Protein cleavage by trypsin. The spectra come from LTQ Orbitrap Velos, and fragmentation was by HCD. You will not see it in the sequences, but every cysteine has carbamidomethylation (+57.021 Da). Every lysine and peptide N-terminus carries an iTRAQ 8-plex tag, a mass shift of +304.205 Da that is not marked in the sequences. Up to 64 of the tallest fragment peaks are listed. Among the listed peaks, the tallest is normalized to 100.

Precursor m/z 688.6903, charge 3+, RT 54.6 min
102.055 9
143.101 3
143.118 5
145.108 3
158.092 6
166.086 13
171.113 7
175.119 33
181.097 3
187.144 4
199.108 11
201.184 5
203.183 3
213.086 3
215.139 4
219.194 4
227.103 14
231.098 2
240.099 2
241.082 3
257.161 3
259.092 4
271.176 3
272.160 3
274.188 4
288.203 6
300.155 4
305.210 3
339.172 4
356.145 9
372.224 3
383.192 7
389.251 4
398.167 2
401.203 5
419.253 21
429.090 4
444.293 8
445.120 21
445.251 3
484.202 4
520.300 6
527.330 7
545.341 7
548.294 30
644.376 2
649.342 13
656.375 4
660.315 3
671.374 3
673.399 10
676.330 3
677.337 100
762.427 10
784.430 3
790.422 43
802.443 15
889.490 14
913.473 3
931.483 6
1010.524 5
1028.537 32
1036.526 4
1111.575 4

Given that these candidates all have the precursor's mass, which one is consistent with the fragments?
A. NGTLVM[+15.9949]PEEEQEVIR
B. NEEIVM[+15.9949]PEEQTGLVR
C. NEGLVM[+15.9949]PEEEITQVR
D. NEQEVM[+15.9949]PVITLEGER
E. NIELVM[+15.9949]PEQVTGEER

B, i.e. NEEIVM[+15.9949]PEEQTGLVR.

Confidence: 99%
Fragment annotation: y1 = 175.12, y2 = 274.19, y4 = 444.29, y5 = 545.34, y6 = 673.40, y7 = 802.44, y8 = 931.48, y9 = 1028.54, b1 = 419.25, b2 = 548.29, b3 = 677.34, b4 = 790.42, b5 = 889.49, b6 = 1036.53, y1-NH3 = 158.09, y2-NH3 = 257.16, y5-H2O = 527.33, y6-NH3 = 656.38, y7-H2O = 784.43, y8-H2O = 913.47, y9-H2O = 1010.52, y10-CH4SO = 1111.58, b3-NH3 = 660.32, a2 = 520.30, a3 = 649.34, a4 = 762.43, GL-CO internal = 143.12, GL internal = 171.11, PE-CO internal = 199.11, PE internal = 227.10, EE-CO internal = 231.10, EE-H2O internal = 241.08, EE internal = 259.09, TGL internal = 272.16, PEE internal = 356.15, PEEQ internal = 484.20, imm(E) = 102.06, intact tag = 305.21